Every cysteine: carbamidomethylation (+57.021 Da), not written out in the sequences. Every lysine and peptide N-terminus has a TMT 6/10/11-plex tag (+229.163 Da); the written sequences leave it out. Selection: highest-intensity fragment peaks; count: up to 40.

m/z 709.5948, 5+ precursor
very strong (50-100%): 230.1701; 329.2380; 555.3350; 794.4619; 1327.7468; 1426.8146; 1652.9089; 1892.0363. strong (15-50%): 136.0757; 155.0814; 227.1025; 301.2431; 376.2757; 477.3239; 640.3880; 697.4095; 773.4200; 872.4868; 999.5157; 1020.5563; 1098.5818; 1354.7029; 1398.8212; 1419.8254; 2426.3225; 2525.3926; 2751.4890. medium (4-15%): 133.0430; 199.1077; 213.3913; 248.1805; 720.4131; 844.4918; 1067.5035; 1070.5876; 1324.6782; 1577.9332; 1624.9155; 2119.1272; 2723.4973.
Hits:
  VPEPGCTKVPEPGCTKVPEPGYTK	99%
Calculated mass: 3542.9288 Da | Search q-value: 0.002 | From protein: Small proline-rich protein 3 (SPRR3, Q9UBC9) | Order not fixed by the main ion series: P2-E3, P4-K8, P10-E11, P12-C14, T15-V17, P18-E19
Assignments:
  794.4619 y5
  1652.9089 b11
  1426.8146 b9
  555.3350 b3
  329.2380 b1
  230.1701 intact tag
  1892.0363 y13
  1327.7468 b8
  477.3239 y2
  872.4868 internal PGCTKV
  773.4200 internal PGCTK
  1020.5563 y7
  376.2757 y1
  697.4095 y4
  301.2431 a1
  227.1025 internal PE
  1398.8212 a9
  136.0757 imm. Y
  155.0814 internal PG
  640.3880 y3
  133.0430 imm. C(cam)
  199.1077 internal PE-CO
  1577.9332 y10
  1624.9155 a11

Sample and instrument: The sample is from Homo sapiens. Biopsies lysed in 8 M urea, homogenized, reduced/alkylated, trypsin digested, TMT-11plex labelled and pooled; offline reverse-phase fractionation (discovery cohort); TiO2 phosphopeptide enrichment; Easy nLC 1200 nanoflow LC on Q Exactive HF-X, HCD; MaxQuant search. Cleavage enzyme: trypsin. Source instrument: Q Exactive HF-X. These are deconvoluted peaks, so an ion of higher charge, the precursor included, can appear at its 1+ m/z.